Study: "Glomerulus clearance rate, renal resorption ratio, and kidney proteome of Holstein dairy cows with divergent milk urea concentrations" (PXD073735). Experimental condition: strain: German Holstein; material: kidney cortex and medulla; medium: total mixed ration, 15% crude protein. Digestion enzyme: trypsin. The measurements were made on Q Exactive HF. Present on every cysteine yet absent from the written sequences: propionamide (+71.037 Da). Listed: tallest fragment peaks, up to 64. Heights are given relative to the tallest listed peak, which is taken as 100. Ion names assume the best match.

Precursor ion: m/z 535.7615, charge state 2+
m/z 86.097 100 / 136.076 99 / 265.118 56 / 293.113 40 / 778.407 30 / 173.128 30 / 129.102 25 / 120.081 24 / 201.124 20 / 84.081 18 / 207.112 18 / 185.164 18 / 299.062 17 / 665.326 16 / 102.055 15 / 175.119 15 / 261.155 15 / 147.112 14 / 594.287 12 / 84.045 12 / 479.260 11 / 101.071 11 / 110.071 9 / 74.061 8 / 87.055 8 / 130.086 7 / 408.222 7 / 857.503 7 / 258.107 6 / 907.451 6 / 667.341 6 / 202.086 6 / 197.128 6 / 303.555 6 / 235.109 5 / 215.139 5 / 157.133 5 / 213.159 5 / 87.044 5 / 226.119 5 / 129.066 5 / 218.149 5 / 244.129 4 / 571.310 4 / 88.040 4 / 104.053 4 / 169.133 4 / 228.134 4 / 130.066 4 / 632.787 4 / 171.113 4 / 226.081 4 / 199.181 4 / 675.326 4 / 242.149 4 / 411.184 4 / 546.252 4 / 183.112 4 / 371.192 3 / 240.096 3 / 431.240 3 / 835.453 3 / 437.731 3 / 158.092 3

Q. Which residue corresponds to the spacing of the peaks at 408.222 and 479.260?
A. The match is alanine (A): gap 71.038, residue mass 71.037.

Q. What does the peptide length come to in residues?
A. The peptide has 9 residues.

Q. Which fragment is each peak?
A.
147.11,y1
261.16,y2
408.22,y3
479.26,y4
594.29,y5
665.33,y6
778.41,y7
907.45,y8
293.11,b2
129.10,y1-H2O
130.09,y1-NH3
244.13,y2-NH3
265.12,a2
258.11,internal ADA
371.19,internal LADA
84.05,Imm-E-H2O
84.08,Imm-K-NH3
86.10,Imm-L/I
87.06,Imm-N
88.04,Imm-D
102.06,Imm-E
120.08,Imm-F
136.08,Imm-Y

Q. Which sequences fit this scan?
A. YELADAFNK
ID confidence: 0.99
Close rivals: none

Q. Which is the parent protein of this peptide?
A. E3 ubiquitin-protein ligase (UBR1, E1BIW0), residues 715 to 723.

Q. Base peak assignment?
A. The m/z 86.097 peak is Imm-L/I, meaning the immonium ion of leucine or isoleucine.